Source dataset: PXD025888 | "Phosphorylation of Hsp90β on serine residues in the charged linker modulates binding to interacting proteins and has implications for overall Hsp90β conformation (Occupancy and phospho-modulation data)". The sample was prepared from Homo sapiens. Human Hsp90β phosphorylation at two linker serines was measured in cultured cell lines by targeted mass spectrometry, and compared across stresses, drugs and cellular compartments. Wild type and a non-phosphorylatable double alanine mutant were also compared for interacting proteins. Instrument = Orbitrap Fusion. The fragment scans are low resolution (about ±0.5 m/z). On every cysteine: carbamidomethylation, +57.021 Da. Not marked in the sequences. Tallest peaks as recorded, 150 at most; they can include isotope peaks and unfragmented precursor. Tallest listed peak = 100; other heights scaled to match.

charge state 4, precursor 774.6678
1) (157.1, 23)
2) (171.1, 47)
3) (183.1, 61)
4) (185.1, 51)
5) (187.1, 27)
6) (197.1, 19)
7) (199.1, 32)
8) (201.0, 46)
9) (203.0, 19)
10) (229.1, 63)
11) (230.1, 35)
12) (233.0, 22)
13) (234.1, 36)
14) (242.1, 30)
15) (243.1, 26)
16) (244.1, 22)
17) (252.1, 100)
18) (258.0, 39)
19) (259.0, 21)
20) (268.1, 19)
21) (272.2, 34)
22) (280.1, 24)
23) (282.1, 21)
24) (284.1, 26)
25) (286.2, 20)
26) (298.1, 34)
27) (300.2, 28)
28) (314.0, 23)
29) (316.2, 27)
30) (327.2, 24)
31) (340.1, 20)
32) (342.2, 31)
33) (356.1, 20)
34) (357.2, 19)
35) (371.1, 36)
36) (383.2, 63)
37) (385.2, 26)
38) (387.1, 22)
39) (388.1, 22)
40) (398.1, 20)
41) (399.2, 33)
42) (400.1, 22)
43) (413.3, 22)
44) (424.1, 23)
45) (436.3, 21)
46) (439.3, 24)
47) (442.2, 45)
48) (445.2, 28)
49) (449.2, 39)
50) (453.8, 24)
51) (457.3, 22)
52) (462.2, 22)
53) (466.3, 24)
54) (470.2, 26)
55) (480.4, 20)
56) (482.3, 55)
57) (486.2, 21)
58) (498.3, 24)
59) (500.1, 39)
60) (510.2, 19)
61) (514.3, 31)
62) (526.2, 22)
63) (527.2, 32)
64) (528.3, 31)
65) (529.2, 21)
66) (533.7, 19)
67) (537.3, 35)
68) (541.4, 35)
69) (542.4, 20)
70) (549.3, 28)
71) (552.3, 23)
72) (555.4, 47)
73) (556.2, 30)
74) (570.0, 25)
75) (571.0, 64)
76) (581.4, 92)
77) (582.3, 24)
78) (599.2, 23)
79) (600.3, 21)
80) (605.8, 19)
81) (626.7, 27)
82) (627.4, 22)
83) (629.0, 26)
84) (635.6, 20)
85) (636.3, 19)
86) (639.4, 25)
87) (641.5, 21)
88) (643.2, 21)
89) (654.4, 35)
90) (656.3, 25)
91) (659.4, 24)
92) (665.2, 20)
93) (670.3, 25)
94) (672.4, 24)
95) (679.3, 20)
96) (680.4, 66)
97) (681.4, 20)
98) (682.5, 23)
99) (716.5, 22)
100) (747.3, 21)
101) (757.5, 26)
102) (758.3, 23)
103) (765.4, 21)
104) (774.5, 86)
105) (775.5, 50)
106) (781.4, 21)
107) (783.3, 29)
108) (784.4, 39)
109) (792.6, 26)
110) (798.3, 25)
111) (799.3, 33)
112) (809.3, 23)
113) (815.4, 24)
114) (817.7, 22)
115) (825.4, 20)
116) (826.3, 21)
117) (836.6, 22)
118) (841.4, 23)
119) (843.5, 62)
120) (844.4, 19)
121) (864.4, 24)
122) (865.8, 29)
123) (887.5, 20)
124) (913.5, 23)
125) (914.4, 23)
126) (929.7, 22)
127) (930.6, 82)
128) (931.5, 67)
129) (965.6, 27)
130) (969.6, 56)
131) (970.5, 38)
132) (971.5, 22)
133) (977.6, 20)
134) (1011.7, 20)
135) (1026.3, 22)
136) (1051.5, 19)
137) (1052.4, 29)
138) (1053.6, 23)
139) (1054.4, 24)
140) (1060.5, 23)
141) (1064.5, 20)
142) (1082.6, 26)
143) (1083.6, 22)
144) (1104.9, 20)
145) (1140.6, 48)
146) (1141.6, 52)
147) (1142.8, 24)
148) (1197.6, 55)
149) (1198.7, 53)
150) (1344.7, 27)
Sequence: GLIDGVVEADLVEALQEFGPISYVVVMPK[Label:13C(6)15N(2)]
Confidence: 0.99
Modified residues: a heavy SILAC label on K29; Molecular formula: C136[13C]6H227N29[15N]2O43S; Theoretical neutral mass: 3094.6392 Da; Precursor mass error: +0.9 ppm; Matched intensity: 24%; Bond coverage: 17 of 28; Order not fixed by the main ion series: G1-L2, G5-V6, A9-L11, V12-E17, P20-I21, P28-K29
Ion assignments:
  252.1 y2
  581.4 y5
  930.6 y8
  680.4 y6
  383.2 y3
  843.5 y7
  969.6 b10 or b19-H2O 2+
  1197.6 y11
  482.3 y4
  1198.7 y11 13C
  1140.6 y10
  555.4 b6
  171.1 b2
  654.4 b7
  399.2 b4
  783.3 b8
  1344.7 y12
  284.1 b3
  1082.6 b11
  582.3 y5 13C
  913.5 y8-NH3
  765.4 b8-H2O
  681.4 y6 13C
  844.4 y7 13C